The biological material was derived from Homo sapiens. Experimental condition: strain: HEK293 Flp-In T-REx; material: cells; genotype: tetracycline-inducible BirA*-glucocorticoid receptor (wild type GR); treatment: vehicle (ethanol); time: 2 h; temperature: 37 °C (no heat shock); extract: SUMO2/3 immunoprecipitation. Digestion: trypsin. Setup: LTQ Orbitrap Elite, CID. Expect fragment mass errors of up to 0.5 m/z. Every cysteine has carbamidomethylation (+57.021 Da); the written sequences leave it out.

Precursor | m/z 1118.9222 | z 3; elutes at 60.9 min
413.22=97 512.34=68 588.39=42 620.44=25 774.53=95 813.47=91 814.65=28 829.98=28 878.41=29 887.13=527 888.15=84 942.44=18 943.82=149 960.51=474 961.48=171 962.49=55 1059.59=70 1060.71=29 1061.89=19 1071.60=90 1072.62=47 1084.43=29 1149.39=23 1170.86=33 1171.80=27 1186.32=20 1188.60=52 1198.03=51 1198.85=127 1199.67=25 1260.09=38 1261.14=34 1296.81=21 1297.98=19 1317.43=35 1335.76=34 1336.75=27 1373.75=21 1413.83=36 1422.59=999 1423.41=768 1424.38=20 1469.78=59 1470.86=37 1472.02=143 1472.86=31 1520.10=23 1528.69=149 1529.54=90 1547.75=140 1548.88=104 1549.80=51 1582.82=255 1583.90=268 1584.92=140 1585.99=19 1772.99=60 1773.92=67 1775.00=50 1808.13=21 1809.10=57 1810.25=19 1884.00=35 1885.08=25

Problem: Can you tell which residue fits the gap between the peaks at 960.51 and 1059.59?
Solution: Spacing 99.08 -> valine (V), residue mass 99.07.

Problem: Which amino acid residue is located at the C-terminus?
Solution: Lysine, symbol K.

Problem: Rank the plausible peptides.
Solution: IWLVPIDFDKLEIPQPDFEVPGADCLLSK [99%]

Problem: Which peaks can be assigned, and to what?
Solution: [(1422.59, "y25^2"), (887.13, "y16^2"), (960.51, "y9"), (1583.90, "b13 13C"), (1582.82, "b13"), (961.48, "y9 13C"), (943.82, "y17^2"), (1528.69, "y27^2"), (1472.02, "y26^2"), (1547.75, "y14"), (1548.88, "y14 13C"), (413.22, "b3"), (774.53, "y14^2"), (1071.60, "a9"), (1059.59, "y10"), (512.34, "b4"), (1773.92, "y16 13C"), (1772.99, "y16"), (1469.78, "b12"), (1188.60, "y11"), (1198.03, "b20^2"), (1470.86, "b12 13C"), (1317.43, "y23^2"), (1335.76, "y12"), (1060.71, "y10 13C"), (1336.75, "y12 13C"), (620.44, "y5"), (1808.13, "b15"), (1373.75, "y24^2")]

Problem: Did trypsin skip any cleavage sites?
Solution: The missed-cleavage count is 1, with no cut after K10.

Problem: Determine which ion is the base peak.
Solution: m/z 1422.59: y25^2, the last 25 residues (PIDFDKLEIPQPDFEVPGADCLLSK), charge 2+.

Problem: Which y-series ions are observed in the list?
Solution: y5, y9, y10, y11, y12, y14, y16, y17, y23, y24, y25, y26 and y27.

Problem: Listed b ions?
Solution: b3, b4, b12, b13, b15 and b20.